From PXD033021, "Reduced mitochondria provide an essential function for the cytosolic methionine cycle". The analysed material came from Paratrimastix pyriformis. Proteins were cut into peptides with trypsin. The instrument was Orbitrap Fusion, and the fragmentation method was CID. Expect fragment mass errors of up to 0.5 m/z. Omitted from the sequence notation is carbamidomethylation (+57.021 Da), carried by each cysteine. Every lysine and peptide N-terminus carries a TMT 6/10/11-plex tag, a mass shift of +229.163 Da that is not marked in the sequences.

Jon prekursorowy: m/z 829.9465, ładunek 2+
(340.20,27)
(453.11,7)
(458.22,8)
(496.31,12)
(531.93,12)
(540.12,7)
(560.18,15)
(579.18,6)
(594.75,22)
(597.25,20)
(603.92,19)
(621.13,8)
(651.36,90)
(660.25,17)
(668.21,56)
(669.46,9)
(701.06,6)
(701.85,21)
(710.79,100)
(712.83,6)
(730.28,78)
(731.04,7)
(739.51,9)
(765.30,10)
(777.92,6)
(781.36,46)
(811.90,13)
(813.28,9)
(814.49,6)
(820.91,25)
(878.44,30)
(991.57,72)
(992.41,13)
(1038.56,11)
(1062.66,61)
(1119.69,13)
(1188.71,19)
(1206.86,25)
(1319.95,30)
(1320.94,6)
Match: DIYSGLIAGSITGY
Certainty: 0.99
Modified residues: only the fixed ones; Molecular formula: C73[13C]4H120N15[15N]O24; Mass error: +1.1 ppm; Matched intensity: 52%; Backbone bonds with an ion: 9 of 13; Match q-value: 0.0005; Protein's organism: Paratrimastix pyriformis; Precursor neutral mass: 1657.878 Da; Peptide ends: one end was not made by the enzyme; Order taken from the database: D1-I2, S4-G5, T12-Y14
Peak identities: 340.20 (y3), 453.11 (y4), 540.12 (y5), 597.25 (y6), 668.21 (y7), 781.36 (y8), 1038.56 (y11), 458.22 (b2), 621.13 (b3), 765.30 (b5), 878.44 (b6), 991.57 (b7), 1062.66 (b8), 1119.69 (b9), 1206.86 (b10), 1319.95 (b11), 579.18 (y6-H2O), 1188.71 (b10-H2O), 820.91 (precursor-H2O^2+), 992.41 (b7 isotope), 1320.94 (b11 isotope)